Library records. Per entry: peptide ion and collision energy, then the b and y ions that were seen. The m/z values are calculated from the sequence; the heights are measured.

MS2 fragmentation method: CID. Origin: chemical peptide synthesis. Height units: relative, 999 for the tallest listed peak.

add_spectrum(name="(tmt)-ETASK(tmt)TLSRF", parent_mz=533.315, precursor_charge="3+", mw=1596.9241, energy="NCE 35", mz=np.array([359.213, 460.260, 488.297, 538.821, 569.843, 595.363, 620.367, 638.879]), rel_int=np.array([285, 285, 856, 571, 285, 999, 856, 999]), ann=["b1", "b2", "b5++", "b6++", "y8++", "b7++", "y9++", "b8++"])

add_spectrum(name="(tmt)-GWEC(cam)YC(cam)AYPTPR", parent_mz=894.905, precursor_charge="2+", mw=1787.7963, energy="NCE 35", mz=np.array([272.172, 287.192, 373.219, 470.272, 473.271, 594.252, 602.314, 633.336, 658.774, 704.373, 751.813, 762.344, 864.403, 925.408, 1027.467, 1085.438, 1156.475, 1187.497, 1316.540, 1319.539, 1416.591, 1502.619, 1517.639, 1614.692]), rel_int=np.array([70, 70, 20, 290, 230, 20, 410, 270, 20, 210, 20, 270, 490, 170, 200, 350, 699, 559, 270, 999, 40, 170, 170, 90]), ann=["y2", "b1", "y3", "y4", "b2", "y9++", "b3", "y5", "y10++", "y6", "y11++", "b4", "y7", "b5", "y8", "b6", "b7", "y9", "y10", "b8", "b9", "y11", "b10", "b11"])

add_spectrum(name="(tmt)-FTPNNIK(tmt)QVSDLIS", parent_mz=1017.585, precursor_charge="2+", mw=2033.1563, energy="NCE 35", mz=np.array([377.239, 478.286, 637.387, 689.382, 701.416, 750.951, 794.467, 803.425, 829.470, 851.980, 908.522, 916.509, 965.064, 1118.662, 1231.746, 1273.767, 1345.789, 1556.885, 1657.932]), rel_int=np.array([30, 60, 50, 10, 120, 80, 70, 50, 20, 999, 569, 50, 539, 40, 10, 20, 10, 70, 20]), ann=["b1", "b2", "b7++", "b4", "b8++", "b9++", "b10++", "b5", "y13++", "b11++", "b12++", "b6", "b13++", "y8", "y9", "b7", "y10", "y12", "y13"])

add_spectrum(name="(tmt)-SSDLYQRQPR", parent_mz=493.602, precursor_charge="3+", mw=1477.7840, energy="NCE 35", mz=np.array([175.119, 272.172, 317.202, 342.699, 400.230, 404.234, 424.230, 480.772, 519.261, 540.288, 581.802, 604.317, 632.345, 652.843, 795.409, 923.467]), rel_int=np.array([20, 60, 20, 10, 50, 20, 20, 979, 999, 120, 30, 100, 220, 60, 50, 10]), ann=["y1", "y2", "b1", "y5++", "y3", "b2", "y6++", "y7++", "b3", "b7++", "y9++", "b8++", "b4", "b9++", "b5", "b6"])

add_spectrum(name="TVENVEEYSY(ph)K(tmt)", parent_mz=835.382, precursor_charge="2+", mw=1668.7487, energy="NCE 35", mz=np.array([330.166, 376.276, 444.209, 499.725, 543.277, 564.247, 613.781, 619.305, 670.802, 672.320, 706.337, 735.324, 784.858, 801.362, 869.401, 964.426, 998.443, 1051.458, 1127.486, 1226.554, 1294.488, 1340.597]), rel_int=np.array([60, 460, 100, 30, 290, 40, 50, 500, 190, 190, 999, 679, 240, 250, 859, 230, 350, 80, 569, 210, 170, 120]), ann=["b3", "y1", "b4", "y5++", "b5", "y6++", "y7++", "y2", "y8++", "b6", "y3", "y9++", "y10++", "b7", "y4", "b8", "y5", "b9", "y6", "y7", "b10", "y8"])